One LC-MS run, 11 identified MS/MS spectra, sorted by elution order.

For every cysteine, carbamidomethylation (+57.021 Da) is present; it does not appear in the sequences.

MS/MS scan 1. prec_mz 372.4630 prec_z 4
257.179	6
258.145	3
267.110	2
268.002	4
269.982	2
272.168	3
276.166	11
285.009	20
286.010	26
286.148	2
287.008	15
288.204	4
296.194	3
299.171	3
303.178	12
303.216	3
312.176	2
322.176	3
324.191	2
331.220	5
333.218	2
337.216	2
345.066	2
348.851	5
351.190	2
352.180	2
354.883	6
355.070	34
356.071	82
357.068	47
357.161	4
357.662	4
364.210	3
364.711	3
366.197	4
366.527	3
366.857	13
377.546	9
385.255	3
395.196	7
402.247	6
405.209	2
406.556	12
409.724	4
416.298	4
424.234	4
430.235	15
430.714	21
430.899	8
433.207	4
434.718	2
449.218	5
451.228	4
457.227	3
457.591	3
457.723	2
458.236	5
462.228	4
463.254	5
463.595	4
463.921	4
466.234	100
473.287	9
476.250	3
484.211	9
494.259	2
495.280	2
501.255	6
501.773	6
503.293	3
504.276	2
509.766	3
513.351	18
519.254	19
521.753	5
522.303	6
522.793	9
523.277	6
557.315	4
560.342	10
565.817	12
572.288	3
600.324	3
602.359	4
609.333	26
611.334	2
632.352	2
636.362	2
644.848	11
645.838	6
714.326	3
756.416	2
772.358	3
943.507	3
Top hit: VVASSGKRPTVETR [90%]
Chemical formula: C62H111N21O21
Monoisotopic mass: 1485.8263 Da
From protein: AMP-dependent synthetase (BHS09_07550, A0AAE6KR34)
Position in protein: 1194-1207
Peak labels: 276.166: y2 | 377.546: y10(3+) | 405.209: y3 | 406.556: y11(3+) | 430.235: y12(3+) | 463.254: y13(3+) | 504.276: y4 | 522.303: y9(2+) | 565.817: y10(2+) | 600.324: y11-18(2+) | 609.333: y11(2+) | 644.848: y12(2+)

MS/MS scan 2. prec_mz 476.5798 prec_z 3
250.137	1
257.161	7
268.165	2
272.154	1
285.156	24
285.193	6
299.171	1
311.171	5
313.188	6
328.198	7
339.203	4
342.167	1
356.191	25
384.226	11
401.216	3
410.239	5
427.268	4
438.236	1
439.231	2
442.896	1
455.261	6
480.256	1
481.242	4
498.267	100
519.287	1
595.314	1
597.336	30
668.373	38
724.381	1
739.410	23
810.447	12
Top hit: THSLINNEDTRK [90%]
Chemical formula: C58H98N20O22
Monoisotopic mass: 1426.7165 Da
From protein: Serine protein kinase (BHS09_29135, A0AAE6G501)
Position in protein: 495-506
Peak labels: 439.231: b4 | 442.896: y11(3+) | 519.287: y4 | 595.314: y10(2+)
Probably mixed in: AAAAAVPPER [z=2] - 285.156: b4 | 356.191: b5 | 401.216: y3 | 455.261: b6 | 498.267: y4 | 597.336: y5 | 668.373: y6 | 739.410: y7 | 810.447: y8

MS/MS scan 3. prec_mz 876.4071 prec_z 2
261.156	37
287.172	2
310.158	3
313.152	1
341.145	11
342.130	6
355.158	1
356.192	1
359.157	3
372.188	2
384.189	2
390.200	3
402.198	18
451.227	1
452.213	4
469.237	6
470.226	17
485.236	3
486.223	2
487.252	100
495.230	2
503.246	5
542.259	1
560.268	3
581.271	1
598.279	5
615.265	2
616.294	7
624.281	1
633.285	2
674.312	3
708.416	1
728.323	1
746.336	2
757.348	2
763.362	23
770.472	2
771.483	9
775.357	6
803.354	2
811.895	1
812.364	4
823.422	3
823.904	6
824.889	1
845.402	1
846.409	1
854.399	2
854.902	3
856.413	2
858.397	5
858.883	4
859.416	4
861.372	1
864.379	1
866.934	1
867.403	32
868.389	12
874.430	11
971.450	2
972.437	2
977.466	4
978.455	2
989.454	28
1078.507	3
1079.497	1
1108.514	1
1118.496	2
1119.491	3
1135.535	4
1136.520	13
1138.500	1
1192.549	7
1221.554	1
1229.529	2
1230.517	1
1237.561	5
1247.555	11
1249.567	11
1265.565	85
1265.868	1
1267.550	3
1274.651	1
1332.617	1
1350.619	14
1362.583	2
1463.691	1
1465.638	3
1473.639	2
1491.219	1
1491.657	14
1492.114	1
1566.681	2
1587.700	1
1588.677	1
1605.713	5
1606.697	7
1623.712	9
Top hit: KGTDTGGGTVDFEPENK [99%]
Chemical formula: C73H114N20O30
Monoisotopic mass: 1750.8010 Da
Peak labels: 261.156: y2 | 287.172: b3 | 341.145: internal-PEN | 372.188: y3-18 | 384.189: b4-18 | 390.200: y3 | 402.198: b4 | 469.237: y4-18 | 470.226: y4-17 | 485.236: b5-18 | 486.223: b5-17 | 487.252: y4 | 495.230: b11(2+) | 503.246: b5 | 542.259: b6-18 | 560.268: b6 | 598.279: y5-18 | 616.294: y5 | 624.281: b13-18(2+) | 633.285: b13(2+) | 674.312: b8 | 746.336: b15(2+) | 757.348: b9-18 | 763.362: y6 | 775.357: b9 | 803.354: b16(2+) | 812.364: y16(2+) | 856.413: b10-18 | 861.372: y7-17 | 867.403: parent-18(2+) | 874.430: b10 | 971.450: b11-18 | 972.437: b11-17 | 977.466: y8 | 989.454: b11 | 1078.507: y9 | 1119.491: b12-17 | 1135.535: y10 | 1136.520: b12 | 1192.549: y11 | 1247.555: b13-18 | 1249.567: y12 | 1265.565: b13 | 1332.617: y13-18 | 1350.619: y13 | 1465.638: y14 | 1473.639: b15-18 | 1491.657: b15 | 1566.681: y15 | 1587.700: b16-18 | 1588.677: b16-17 | 1605.713: b16 | 1606.697: y16-17 | 1623.712: y16

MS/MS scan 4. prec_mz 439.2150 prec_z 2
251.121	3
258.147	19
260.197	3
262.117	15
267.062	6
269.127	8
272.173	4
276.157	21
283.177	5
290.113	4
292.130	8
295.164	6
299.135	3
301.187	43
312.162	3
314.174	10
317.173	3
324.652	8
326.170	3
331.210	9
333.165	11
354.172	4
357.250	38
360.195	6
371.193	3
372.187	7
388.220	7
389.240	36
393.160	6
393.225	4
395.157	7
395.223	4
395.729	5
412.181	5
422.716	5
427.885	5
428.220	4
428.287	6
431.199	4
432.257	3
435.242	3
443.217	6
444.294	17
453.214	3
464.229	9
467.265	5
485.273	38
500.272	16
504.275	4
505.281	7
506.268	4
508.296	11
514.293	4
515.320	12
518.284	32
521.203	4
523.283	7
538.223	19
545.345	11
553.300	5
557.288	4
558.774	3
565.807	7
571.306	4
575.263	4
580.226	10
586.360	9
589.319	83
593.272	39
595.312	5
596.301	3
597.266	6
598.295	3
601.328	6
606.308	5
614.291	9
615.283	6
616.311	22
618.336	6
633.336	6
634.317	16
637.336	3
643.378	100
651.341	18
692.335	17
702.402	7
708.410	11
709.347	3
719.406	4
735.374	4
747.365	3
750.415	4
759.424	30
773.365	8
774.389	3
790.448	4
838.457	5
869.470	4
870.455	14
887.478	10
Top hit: NFMPSPGK [90%]
Chemical formula: C39H60N10O11S
Monoisotopic mass: 876.4164 Da
Peak labels: 262.117: b2 | 283.177: y3-18 | 301.187: y3 | 371.193: y4-17 | 388.220: y4 | 393.160: b3 | 467.265: y5-18 | 485.273: y5 | 616.311: y6
Probably mixed in: NADKQGLAELEK [z=3] - 276.157: y2 | 389.240: y3 | 518.284: y4 | 589.319: y5 | 614.291: b6 | 702.402: y6 | 759.424: y7 | 887.478: y8

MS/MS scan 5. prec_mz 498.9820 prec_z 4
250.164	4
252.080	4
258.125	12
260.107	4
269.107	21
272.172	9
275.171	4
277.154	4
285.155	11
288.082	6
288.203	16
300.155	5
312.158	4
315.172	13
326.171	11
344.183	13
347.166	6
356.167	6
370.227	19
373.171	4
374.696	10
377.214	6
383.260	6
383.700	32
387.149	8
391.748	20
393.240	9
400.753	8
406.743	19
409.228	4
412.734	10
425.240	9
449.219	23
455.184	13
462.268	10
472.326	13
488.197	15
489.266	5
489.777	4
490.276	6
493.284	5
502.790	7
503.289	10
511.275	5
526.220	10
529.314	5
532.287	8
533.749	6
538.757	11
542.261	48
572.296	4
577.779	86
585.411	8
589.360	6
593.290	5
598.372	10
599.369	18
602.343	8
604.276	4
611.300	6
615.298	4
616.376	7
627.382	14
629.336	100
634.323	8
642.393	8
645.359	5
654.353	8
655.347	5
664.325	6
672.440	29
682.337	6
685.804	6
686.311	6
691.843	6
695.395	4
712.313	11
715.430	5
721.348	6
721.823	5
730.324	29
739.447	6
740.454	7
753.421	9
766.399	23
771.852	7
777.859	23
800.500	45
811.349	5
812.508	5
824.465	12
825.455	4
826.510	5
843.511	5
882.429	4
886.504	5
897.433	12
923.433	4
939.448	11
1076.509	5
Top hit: YLSSTAYMHGFYYHPR [90%]
Chemical formula: C94H125N23O24S
Monoisotopic mass: 1991.8989 Da
Peak labels: 272.172: y2 | 277.154: b2 | 409.228: y3 | 538.757: y8(2+) | 572.296: y4 | 604.276: y9(2+) | 685.804: y10(2+) | 686.311: y10(2+) isotope | 771.852: y12(2+) | 882.429: y6 | 939.448: y7 | 1076.509: y8
Probably mixed in: VVQSLAILR [z=2] - 288.203: y2 | 472.326: y4 | 585.411: y5 | 672.440: y6 | 800.500: y7

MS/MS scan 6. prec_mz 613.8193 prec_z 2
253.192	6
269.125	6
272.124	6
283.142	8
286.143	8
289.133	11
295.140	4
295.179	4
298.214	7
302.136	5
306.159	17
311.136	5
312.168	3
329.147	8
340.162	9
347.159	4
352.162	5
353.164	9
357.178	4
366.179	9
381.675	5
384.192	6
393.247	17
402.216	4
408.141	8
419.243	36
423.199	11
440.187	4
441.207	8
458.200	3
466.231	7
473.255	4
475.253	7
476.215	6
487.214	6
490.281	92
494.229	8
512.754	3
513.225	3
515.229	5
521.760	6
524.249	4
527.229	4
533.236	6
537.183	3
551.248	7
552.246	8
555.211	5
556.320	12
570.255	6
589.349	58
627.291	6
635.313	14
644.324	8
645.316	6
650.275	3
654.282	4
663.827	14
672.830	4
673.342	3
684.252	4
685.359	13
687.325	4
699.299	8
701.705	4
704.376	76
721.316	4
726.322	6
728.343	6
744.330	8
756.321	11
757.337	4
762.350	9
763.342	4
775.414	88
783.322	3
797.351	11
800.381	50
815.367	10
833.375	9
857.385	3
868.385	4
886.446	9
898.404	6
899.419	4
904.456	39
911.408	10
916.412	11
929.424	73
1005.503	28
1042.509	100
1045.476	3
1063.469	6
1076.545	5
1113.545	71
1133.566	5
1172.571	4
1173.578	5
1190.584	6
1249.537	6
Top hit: IALEDEYFVK [99%]
Chemical formula: C58H87N11O18
Monoisotopic mass: 1225.6231 Da
Peak labels: 298.214: b3 | 393.247: y3 | 408.141: internal-DEY | 512.754: y8-18(2+) | 521.760: y8(2+) | 537.183: internal-EDEY | 555.211: internal-DEYF | 556.320: y4 | 685.359: y5 | 800.381: y6 | 911.408: y7-18 | 929.424: y7 | 1042.509: y8 | 1113.545: y9
Probably mixed in: TSTGFGPGGATEADVALMR [z=3] - 306.159: y2 | 347.159: b4 | 419.243: y3 | 490.281: y4 | 551.248: b6 | 589.349: y5 | 704.376: y6 | 775.414: y7 | 833.375: b10 | 904.456: y8 | 1005.503: y9 | 1063.469: b12 | 1076.545: y10 | 1133.566: y11 | 1190.584: y12 | 1249.537: b14

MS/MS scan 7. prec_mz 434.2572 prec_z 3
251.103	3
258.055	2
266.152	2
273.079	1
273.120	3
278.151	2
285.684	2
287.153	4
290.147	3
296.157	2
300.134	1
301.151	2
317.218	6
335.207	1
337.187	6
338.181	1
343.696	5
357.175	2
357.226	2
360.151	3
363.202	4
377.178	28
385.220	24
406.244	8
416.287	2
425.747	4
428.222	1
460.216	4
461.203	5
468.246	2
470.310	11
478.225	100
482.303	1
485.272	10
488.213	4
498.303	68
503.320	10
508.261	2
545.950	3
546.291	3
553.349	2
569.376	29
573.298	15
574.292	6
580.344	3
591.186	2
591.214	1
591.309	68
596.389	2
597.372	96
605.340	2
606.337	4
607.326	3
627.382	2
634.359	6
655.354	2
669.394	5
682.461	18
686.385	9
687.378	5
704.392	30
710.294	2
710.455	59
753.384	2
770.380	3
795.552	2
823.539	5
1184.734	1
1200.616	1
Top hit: RVELVLLTSDR [99%]
Chemical formula: C56H101N17O18
Monoisotopic mass: 1299.7510 Da
From protein: ATP synthase gamma chain (atpG, Q1CX34)
Position in protein: 77-87
Peak labels: 273.120: y2-17 | 287.153: y5-18(2+) | 290.147: y2 | 296.157: y5(2+) | 343.696: y6-18(2+) | 357.226: a3 | 360.151: y3-17 | 377.178: y3 | 385.220: b3 | 460.216: y4-18 | 461.203: y4-17 | 470.310: a4 | 478.225: y4 | 498.303: b4 | 569.376: a5 | 573.298: y5-18 | 580.344: b5-17 | 591.309: y5 | 597.372: b5 | 682.461: a6 | 686.385: y6-18 | 704.392: y6 | 710.455: b6 | 823.539: b7

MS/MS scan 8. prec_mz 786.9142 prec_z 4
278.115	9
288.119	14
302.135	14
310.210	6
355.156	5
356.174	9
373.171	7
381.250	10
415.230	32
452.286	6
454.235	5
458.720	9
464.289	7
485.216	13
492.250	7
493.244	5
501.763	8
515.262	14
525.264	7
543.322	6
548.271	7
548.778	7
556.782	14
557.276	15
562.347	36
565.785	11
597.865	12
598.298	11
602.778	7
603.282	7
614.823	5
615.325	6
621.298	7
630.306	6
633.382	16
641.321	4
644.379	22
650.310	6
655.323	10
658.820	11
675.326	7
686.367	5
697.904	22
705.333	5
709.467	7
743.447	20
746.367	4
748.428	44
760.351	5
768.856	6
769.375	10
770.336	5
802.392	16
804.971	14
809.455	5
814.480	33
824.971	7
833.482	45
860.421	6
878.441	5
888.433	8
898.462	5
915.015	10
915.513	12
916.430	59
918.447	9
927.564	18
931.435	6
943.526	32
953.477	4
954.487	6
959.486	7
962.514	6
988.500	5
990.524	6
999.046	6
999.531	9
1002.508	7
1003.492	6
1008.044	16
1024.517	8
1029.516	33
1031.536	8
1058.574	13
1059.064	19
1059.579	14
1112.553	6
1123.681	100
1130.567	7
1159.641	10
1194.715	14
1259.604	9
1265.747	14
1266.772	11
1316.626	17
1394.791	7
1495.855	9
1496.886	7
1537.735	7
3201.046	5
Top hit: AFHELGFNITEGYGLTEAAPVLAVTKPGNK [99%]
Chemical formula: C144H222N36O43
Monoisotopic mass: 3143.6291 Da
From protein: AMP-dependent synthetase (BHS09_07550, A0AAE6KR34)
Position in protein: 889-918
Peak labels: 278.115: internal-GYG | 288.119: internal-TEG | 302.135: internal-TEA | 310.210: internal-PVL | 356.174: b3 | 373.171: internal-TEAA | 381.250: internal-APVL | 415.230: y4 | 458.720: b8(2+) | 464.289: y9(2+) | 485.216: b4 | 515.262: b9(2+) | 543.322: y5 | 556.782: b10-18(2+) | 557.276: b10-17(2+) | 562.347: y11(2+) | 565.785: b10(2+) | 597.865: y12(2+) | 598.298: b5 | 621.298: b11-18(2+) | 630.306: b11(2+) | 633.382: y13(2+) | 644.379: y6 | 650.310: b12-17(2+) | 655.323: b6 | 658.820: b12(2+) | 697.904: y14(2+) | 743.447: y7 | 748.428: y15(2+) | 760.351: b14-17(2+) | 768.856: b14(2+) | 802.392: b7 | 804.971: y16(2+) | 814.480: y8 | 824.971: y17-17(2+) | 833.482: y17(2+) | 888.433: a8 | 915.015: y18(2+) | 915.513: y18(2+) isotope | 916.430: b8 | 927.564: y9 | 931.435: b17-18(2+) | 943.526: y19(2+) | 999.046: y20-18(2+) | 999.531: y20-17(2+) | 1008.044: y20(2+) | 1029.516: b9 | 1058.574: y21(2+) | 1112.553: b10-18 | 1123.681: y11 | 1130.567: b10 | 1194.715: y12 | 1259.604: b11 | 1265.747: y13 | 1316.626: b12 | 1394.791: y14 | 1495.855: y15

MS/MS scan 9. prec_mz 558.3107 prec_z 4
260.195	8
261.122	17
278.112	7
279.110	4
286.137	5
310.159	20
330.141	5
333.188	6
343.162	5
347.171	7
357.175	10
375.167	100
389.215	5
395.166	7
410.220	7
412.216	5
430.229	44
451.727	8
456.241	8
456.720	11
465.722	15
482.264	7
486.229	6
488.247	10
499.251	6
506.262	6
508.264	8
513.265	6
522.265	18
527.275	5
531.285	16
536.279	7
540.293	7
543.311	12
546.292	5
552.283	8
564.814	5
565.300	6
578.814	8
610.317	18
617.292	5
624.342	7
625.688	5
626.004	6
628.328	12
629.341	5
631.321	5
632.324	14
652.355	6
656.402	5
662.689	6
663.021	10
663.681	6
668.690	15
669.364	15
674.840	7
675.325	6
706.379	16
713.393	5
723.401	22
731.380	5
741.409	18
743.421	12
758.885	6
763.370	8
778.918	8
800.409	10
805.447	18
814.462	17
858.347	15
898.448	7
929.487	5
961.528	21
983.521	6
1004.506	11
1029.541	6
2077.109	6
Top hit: LLEGAHPLTSHLFASLLPEGK [99%]
Chemical formula: C103H164N26O29
Monoisotopic mass: 2229.2158 Da
From protein: DNA primase (dnaG, P50070)
Position in protein: 356-376
Peak labels: 395.166: internal-EGAH | 412.216: y4-18 | 430.229: y4 | 536.279: internal-PLTSH | 543.311: y5 | 578.814: b11(2+) | 625.688: y18(3+) | 656.402: y6 | 668.690: y19(3+) | 706.379: y20(3+) | 743.421: y7 | 778.918: b15-18(2+) | 805.447: y15(2+) | 814.462: y8 | 929.487: y18-17(2+) | 961.528: y9

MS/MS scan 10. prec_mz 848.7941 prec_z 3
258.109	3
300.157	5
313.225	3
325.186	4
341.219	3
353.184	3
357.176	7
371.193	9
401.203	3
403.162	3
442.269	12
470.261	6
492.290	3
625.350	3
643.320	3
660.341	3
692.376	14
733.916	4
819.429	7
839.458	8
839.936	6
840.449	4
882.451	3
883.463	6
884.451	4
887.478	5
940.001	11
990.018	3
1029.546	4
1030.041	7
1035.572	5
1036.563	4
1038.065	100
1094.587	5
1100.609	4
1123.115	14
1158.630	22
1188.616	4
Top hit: VEAGLPVLQGDRPLPDILEDLER [90%]
Chemical formula: C112H186N30O37
Monoisotopic mass: 2543.3595 Da
Peak labels: 258.109: internal-EAG | 300.157: b3 | 341.219: internal-VLQ | 357.176: b4 | 371.193: internal-EAGL | 442.269: a5 | 470.261: b5 | 819.429: y14(2+) | 883.463: y15(2+) | 887.478: y7 | 940.001: y16(2+) | 1029.546: y18-17(2+) | 1030.041: y18-17(2+) isotope | 1038.065: y18(2+) | 1123.115: y20(2+) | 1158.630: y21(2+)

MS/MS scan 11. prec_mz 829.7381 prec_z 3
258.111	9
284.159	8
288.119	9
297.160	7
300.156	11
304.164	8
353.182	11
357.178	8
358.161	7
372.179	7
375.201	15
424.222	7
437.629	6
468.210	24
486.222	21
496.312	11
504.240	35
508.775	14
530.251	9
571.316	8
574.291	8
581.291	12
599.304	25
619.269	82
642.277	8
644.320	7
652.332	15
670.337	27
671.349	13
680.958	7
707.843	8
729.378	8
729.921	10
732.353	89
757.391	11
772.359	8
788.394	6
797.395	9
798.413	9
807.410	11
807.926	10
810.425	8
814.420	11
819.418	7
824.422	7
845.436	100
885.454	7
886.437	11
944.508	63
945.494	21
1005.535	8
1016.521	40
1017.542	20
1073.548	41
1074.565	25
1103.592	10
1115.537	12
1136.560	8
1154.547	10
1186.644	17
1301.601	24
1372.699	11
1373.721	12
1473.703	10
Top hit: EIQDLASQETGELEVLLDEAER [99%]
Chemical formula: C104H171N27O43
Monoisotopic mass: 2486.2024 Da
Peak labels: 258.111: internal-QE | 288.119: internal-ETG | 300.156: internal-DLA | 304.164: y2 | 353.182: b3-18 | 357.178: internal-IQD | 358.161: y6-17(2+) | 372.179: internal-ELE | 375.201: y3 | 468.210: b4-18 | 486.222: b4 | 504.240: y4 | 581.291: b5-18 | 599.304: b5 | 619.269: y5 | 652.332: b6-18 | 670.337: b6 | 732.353: y6 | 845.436: y7 | 944.508: y8 | 1073.548: y9 | 1115.537: b10 | 1154.547: b11-18 | 1186.644: y10 | 1301.601: b12 | 1372.699: y12

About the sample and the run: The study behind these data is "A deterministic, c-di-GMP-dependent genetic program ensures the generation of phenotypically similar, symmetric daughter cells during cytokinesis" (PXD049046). Taxonomy: Myxococcus xanthus. The study asks how the diguanylate cyclase DmxA is recruited to the cell division site in Myxococcus xanthus and how its cytokinesis-timed c-di-GMP burst yields phenotypically similar daughter cells. Proximity labelling with miniTurbo-tagged baits (DmxA, FtsK) versus an sfGFP-miniTurbo control was used in cephalexin-treated cells to find divisome partners. The sample: material: cells; treatment: biotin 100 µM and cephalexin 35 µg/ml; time: 4 h; medium: 1% CTT liquid medium; extract: streptavidin enrichment of biotinylated proteins, on-bead tryptic digest. Digest: trypsin. Fragmentation was carried out by HCD, with Orbitrap Exploris 480 as the instrument.